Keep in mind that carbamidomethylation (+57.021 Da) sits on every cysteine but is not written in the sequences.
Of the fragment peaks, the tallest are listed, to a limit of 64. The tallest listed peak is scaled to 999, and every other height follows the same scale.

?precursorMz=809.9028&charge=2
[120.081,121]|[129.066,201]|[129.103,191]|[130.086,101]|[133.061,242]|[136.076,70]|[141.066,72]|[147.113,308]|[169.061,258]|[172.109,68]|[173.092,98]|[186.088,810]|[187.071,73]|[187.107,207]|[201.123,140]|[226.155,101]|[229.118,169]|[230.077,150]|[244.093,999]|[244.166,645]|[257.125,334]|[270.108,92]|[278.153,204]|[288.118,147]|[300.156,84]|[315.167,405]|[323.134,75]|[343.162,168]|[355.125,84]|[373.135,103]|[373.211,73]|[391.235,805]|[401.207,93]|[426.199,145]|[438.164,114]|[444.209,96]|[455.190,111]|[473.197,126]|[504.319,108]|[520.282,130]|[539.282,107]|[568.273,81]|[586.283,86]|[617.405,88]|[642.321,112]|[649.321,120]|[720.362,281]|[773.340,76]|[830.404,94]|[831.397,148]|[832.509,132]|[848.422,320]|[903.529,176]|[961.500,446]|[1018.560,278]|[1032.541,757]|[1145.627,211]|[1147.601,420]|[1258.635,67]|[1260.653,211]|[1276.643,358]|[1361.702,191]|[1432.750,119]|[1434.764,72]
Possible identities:
- GQATDIAIQAEEIMK picked at isotope +1, 90%
Modified residues: none; Elemental formula: C68H116N18O25S; Calculated mass: 1616.8080 Da; Explained intensity: 54%; Cleavages seen: 13 of 14; From protein: ATP-dependent Clp protease proteolytic subunit, mitochondrial (CLPP, Q16740); Protein positions: 186-200; Observed mass: 1617.791 Da (M+1 peak); Stretches of unproven order: G1-Q2
Annotated peaks:
[120.081,121] [?]|[129.066,201] [?]|[129.103,191] [y1-H2O+]|[130.086,101] [y1-NH3+]|[133.061,242] [?]|[136.076,70] [?]|[141.066,72] [?]|[147.113,308] [y1+]|[169.061,258] [b2-NH3+]|[172.109,68] [?]|[173.092,98] [internal-AT]|[186.088,810] [b2+]|[187.071,73] [?]|[187.107,207] [?]|[201.123,140] [internal-DI-CO]|[226.155,101] [?]|[229.118,169] [internal-DI]|[230.077,150] [?]|[244.093,999] [?]|[244.166,645] [?]|[257.125,334] [b3+]|[270.108,92] [internal-ATD-H2O]|[278.153,204] [y2+]|[288.118,147] [internal-ATD]|[300.156,84] [internal-DIA]|[315.167,405] [?]|[323.134,75] [?]|[343.162,168] [?]|[355.125,84] [?]|[373.135,103] [?]|[373.211,73] [?]|[391.235,805] [y3+]|[401.207,93] [internal-ATDI]|[426.199,145] [?]|[438.164,114] [?]|[444.209,96] [?]|[455.190,111] [b5-H2O+]|[473.197,126] [b5+]|[504.319,108] [?]|[520.282,130] [y4+]|[539.282,107] [?]|[568.273,81] [b6-H2O+]|[586.283,86] [b6+]|[617.405,88] [?]|[642.321,112] [?]|[649.321,120] [y5+]|[720.362,281] [y6+]|[773.340,76] [?]|[830.404,94] [y7-H2O+]|[831.397,148] [y7-NH3+]|[832.509,132] [?]|[848.422,320] [y7+]|[903.529,176] [?]|[961.500,446] [y8+]|[1018.560,278] [?]|[1032.541,757] [y9+]|[1145.627,211] [y10+]|[1147.601,420] [?]|[1258.635,67] [?]|[1260.653,211] [y11+]|[1276.643,358] [?]|[1361.702,191] [y12+]|[1432.750,119] [y13+]|[1434.764,72] [?]

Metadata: Derived from Homo sapiens. Sample conditions: material: high-grade serous ovarian tumour tissue; clinical group: high-grade serous ovarian cancer. The sample was digested using trypsin. The experiment used HCD for fragmentation.